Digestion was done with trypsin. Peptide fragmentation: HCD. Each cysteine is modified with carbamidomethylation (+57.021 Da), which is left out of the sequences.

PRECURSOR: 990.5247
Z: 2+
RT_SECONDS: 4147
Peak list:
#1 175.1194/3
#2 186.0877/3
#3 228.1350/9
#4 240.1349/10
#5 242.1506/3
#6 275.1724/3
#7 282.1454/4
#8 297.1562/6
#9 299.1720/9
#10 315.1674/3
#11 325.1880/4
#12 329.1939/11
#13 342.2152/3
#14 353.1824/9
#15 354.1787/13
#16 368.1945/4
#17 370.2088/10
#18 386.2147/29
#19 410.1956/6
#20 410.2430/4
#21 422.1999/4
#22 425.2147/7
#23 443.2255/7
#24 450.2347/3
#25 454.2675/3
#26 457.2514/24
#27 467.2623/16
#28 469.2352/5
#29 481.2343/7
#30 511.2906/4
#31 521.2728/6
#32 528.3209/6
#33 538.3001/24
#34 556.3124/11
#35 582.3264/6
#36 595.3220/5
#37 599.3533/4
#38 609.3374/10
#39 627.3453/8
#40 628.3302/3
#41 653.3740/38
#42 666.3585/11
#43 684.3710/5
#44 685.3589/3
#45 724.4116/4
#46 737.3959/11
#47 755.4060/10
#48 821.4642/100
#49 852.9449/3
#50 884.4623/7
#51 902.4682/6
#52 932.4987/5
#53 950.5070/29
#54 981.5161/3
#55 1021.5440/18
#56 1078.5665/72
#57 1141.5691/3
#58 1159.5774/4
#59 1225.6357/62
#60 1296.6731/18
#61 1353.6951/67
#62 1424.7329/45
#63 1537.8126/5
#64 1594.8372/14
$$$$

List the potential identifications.
ASVQGLAGAFGAEPAPVAGPGR
Confidence: almost certain

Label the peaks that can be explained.
175.1194 is y1, 186.0877 is internal QG, 228.1350 is internal VQ, 240.1349 is b3-18, 242.1506 is internal GLA, 297.1562 is internal SVQ-18, 299.1720 is internal QGL, 315.1674 is internal SVQ, 325.1880 is internal PVAG, 329.1939 is y3, 368.1945 is b4-18, 370.2088 is internal QGLA, 386.2147 is y4, 425.2147 is b5-18, 443.2255 is b5, 457.2514 is y5, 538.3001 is b6-18, 556.3124 is b6, 599.3533 is a7, 609.3374 is b7-18, 627.3453 is b7, 653.3740 is y7, 666.3585 is b8-18, 684.3710 is b8, 724.4116 is y8, 737.3959 is b9-18, 755.4060 is b9, 821.4642 is y9, 852.9449 is y19-18(2+), 884.4623 is b10-18, 902.4682 is b10, 932.4987 is y10-18, 950.5070 is y10, 981.5161 is p-18(2+), 1021.5440 is y11, 1078.5665 is y12, 1141.5691 is b13-18, 1159.5774 is b13, 1225.6357 is y13, 1296.6731 is y14, 1353.6951 is y15, 1537.8126 is y17, 1594.8372 is b18

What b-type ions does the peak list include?
b5, b6, b7, b8, b9, b10, b13 and b18.